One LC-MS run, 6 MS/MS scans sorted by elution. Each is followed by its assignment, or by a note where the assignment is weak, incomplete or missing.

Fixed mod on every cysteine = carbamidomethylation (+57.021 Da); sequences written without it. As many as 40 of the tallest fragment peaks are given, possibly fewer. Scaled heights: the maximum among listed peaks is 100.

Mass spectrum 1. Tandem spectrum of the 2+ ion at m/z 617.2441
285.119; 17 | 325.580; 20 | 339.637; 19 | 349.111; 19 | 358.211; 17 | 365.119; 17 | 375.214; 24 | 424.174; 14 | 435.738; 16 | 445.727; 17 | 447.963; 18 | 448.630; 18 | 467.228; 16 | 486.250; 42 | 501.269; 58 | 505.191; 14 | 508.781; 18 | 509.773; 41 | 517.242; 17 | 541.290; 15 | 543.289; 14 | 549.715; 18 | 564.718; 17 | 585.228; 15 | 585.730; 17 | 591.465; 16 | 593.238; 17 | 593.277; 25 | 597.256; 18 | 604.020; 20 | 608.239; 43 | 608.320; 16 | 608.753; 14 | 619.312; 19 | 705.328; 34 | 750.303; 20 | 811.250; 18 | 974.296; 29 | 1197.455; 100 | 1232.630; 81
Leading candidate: SSQDSSDQDLK with an aluminium ion in place of three protons (+23.958 Da) (unlocalised) (weak)
Peaks accounted for: 705.328 is y6 | 974.296 is b9 | 486.250 is y4-NH3 | 564.718 is y10-H2O++ | 285.119 is b3-H2O | 608.239 is precursor-H2O++

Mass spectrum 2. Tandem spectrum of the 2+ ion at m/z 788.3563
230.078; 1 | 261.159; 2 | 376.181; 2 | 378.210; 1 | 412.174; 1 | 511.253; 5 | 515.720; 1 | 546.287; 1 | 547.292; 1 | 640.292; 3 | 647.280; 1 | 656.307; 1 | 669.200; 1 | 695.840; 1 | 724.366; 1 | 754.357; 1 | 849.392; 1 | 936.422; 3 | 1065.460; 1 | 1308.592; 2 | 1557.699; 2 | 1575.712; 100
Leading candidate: D[Dehydrated]GLKDESSSEVADNK (strong)
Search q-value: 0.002
Order not shown by the fragments: D1-L3, K4-D5, S8-E10, V11-A12, N14-K15
Peaks accounted for: 261.159 is y2 | 376.181 is y3 | 546.287 is y5 | 849.392 is y8 | 936.422 is y9 | 1065.460 is y10 | 1308.592 is y12 | 511.253 is b5 | 640.292 is b6 | 515.720 is b10++ | 378.210 is b4-H2O | 1575.712 is precursor

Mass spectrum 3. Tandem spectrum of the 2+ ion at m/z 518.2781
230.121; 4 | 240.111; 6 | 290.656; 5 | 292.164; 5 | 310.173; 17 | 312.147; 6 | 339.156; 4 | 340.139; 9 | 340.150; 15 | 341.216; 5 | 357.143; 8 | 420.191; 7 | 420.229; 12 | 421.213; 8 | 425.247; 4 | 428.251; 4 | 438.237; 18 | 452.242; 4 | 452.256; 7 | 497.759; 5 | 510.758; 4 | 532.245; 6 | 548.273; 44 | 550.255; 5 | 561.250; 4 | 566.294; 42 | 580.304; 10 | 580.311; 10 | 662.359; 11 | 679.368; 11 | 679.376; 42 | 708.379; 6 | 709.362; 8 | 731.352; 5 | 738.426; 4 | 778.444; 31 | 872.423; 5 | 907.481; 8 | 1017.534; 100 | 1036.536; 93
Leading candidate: QEVLQQYK (very strong)
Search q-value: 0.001
Order not shown by the fragments: Y7-K8
Peaks accounted for: 310.173 is y2 | 438.237 is y3 | 566.294 is y4 | 679.376 is y5 | 778.444 is y6 | 907.481 is y7 | 292.164 is y2-H2O | 421.213 is y3-NH3 | 662.359 is y5-NH3 | 340.150 is b3-NH3 | 452.256 is b4-H2O | 580.311 is b5-H2O | 708.379 is b6-H2O | 709.362 is b6-NH3 | 872.423 is b7-NH3 | 341.216 is internal VLQ

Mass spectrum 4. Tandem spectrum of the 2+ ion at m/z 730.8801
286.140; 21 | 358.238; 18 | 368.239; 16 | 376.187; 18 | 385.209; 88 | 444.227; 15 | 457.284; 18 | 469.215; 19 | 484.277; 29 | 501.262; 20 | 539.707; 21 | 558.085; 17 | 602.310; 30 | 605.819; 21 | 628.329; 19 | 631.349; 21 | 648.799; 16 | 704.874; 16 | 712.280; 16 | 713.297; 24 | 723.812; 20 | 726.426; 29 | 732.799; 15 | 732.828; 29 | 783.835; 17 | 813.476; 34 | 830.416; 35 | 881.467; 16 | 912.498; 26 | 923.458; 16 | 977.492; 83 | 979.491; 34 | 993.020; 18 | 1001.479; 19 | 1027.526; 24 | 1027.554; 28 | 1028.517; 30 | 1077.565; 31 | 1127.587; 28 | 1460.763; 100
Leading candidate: LGDVVFVETPEAGK (strong)
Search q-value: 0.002
Order not shown by the fragments: L1-D3, V7-E8, P10-K14
Peaks accounted for: 501.262 is y5 | 602.310 is y6 | 830.416 is y8 | 977.492 is y9 | 286.140 is b3 | 385.209 is b4 | 484.277 is b5 | 631.349 is b6 | 1460.763 is precursor | 376.187 is internal FVE

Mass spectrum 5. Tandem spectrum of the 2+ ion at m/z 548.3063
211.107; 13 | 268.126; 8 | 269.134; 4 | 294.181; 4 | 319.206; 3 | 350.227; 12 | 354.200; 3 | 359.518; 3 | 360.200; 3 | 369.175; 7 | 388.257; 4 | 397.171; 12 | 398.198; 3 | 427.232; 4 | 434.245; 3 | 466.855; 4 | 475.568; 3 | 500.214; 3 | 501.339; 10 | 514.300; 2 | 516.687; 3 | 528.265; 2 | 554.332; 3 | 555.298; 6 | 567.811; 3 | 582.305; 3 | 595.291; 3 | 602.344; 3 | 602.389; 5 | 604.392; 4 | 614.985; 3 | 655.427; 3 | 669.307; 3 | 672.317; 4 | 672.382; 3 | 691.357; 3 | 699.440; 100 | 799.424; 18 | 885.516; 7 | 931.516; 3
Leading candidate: IN[Ammonia-loss]GEPTLLQK (moderate)
Peaks accounted for: 388.257 is y3 | 501.339 is y4 | 602.389 is y5 | 699.440 is y6 | 350.227 is y6++ | 885.516 is y8 | 211.107 is b2 | 268.126 is b3 | 397.171 is b4 | 434.245 is y8-H2O++ | 369.175 is a4

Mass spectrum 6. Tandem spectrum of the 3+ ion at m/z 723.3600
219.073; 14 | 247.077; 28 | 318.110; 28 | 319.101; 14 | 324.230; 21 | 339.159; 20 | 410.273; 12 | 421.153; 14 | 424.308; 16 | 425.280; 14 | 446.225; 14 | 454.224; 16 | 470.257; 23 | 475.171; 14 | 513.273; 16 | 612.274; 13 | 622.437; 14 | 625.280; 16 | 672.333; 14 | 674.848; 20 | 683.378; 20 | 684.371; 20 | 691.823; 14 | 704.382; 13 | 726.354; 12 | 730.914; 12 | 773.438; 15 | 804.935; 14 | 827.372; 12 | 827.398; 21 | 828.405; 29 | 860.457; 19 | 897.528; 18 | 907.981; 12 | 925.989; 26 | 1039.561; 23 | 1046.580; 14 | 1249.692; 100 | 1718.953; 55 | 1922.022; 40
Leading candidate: DMAMLEIN[Deamidated]PLIVTADDHLR (strong)
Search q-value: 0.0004
Order not shown by the fragments: D1-M2, L5-N8, P9-L10, I11-V12, A14-R19
Peaks accounted for: 726.354 is y6 | 827.398 is y7 | 1039.561 is y9 | 1249.692 is y11 | 860.457 is y15++ | 925.989 is y16++ | 1922.022 is y17 | 247.077 is b2 | 318.110 is b3 | 324.230 is internal PLI

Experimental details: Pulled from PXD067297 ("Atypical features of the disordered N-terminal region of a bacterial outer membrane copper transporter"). The origin of the sample is Caulobacter vibrioides NA1000. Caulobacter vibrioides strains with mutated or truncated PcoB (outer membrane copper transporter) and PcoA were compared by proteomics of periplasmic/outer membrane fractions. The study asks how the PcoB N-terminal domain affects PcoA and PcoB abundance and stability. Sample conditions: strain: NA1000; medium: PYE. Cleavage enzyme: trypsin. Data were collected on timsTOF Pro.